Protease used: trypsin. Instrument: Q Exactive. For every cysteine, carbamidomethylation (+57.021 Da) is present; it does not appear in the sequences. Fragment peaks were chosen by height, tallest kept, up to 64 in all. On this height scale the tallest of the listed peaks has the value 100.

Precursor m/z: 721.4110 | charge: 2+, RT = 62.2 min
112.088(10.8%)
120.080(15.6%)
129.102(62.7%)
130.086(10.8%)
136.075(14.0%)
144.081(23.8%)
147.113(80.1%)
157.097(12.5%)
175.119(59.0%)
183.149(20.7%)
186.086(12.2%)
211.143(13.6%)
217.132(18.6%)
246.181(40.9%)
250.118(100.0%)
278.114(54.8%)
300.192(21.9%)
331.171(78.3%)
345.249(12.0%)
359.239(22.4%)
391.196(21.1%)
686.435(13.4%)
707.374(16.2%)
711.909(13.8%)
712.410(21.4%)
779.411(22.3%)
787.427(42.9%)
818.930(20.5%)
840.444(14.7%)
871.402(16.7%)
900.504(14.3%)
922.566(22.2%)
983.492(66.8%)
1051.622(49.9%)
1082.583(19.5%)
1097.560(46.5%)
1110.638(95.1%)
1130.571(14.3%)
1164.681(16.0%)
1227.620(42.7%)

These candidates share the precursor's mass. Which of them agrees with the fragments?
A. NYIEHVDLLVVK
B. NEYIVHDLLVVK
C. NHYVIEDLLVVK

Pick A, NYIEHVDLLVVK. In terms of matched b and y ions, the counts are 11 for A, 7 for B and 6 for C.

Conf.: 90%
Assigned peaks:
| m/z | ion |
|---|---|
| 129.102 | y1-H2O |
| 130.086 | y1-NH3 |
| 136.075 | imm Y |
| 147.113 | y1 |
| 246.181 | y2 |
| 250.118 | a2 |
| 278.114 | b2 |
| 345.249 | y3 |
| 391.196 | b3 |
| 686.435 | y6 |
| 712.410 | parent-H2O²⁺ |
| 871.402 | b7 |
| 922.566 | y8 |
| 1051.622 | y9 |
| 1097.560 | b9 |
| 1164.681 | y10 |